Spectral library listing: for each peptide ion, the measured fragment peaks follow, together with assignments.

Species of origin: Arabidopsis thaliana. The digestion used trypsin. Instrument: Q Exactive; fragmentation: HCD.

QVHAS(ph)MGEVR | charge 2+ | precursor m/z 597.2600
129.102	2	?
175.119	7	y1
182.129	3	?
200.139	4	a2
210.124	3	b2-H2O
226.248	7	?
244.140	3	?
274.187	8	y2
292.667	7	?
341.655	6	?
348.167	6	b3-NH3
365.193	2	b3
434.708	7	y8-H3PO4^2
460.251	2	y4
483.696	12	y8^2
515.757	3	?
526.918	3	?
530.261	2	?
530.756	3	?
531.930	5	?
532.265	3	?
532.920	3	?
539.266	21	?
539.761	29	?
547.756	10	?
548.270	100	prec-H3PO4^2
557.275	8	?
559.576	4	?
564.591	5	?
564.745	4	?
564.923	4	?
565.581	10	?
588.254	22	prec-H2O^2
588.749	39	prec-NH3^2
591.292	3	y5
660.314	4	y6-H3PO4
731.350	9	y7-H3PO4
852.399	3	?
868.409	7	y8-H3PO4
966.384	2	y8
Probability: 0.99

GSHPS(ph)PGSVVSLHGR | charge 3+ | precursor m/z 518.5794
159.113	23	internal SV-CO
171.149	5	?
175.119	6	y1
185.103	11	y3^2
187.108	19	internal SV
226.248	29	?
232.140	13	y2
234.098	7	?
246.099	10	?
264.109	10	b3-H2O
282.120	28	b3
285.161	20	y5^2
334.696	19	y6^2
345.154	8	b8-H3PO4^2
369.199	35	y3
429.678	7	?
434.670	6	b9-H2O^2
448.193	7	b5-H3PO4
468.758	8	?
470.561	9	y13^3
482.284	19	y4
485.920	11	prec-H3PO4^3
504.781	10	y10^2
512.576	13	prec-H2O^3
553.290	13	?
569.315	100	y5
587.820	11	y12-H3PO4^2
636.809	11	y12^2
650.329	11	?
668.384	47	y6
749.405	14	?
767.454	8	y7
769.266	26	b8-H2O
787.278	16	b8
848.474	17	?
868.335	33	b9-H2O
886.345	19	b9
1008.560	6	y10
1054.438	8	b11-H2O
1105.578	7	?
Probability: 0.99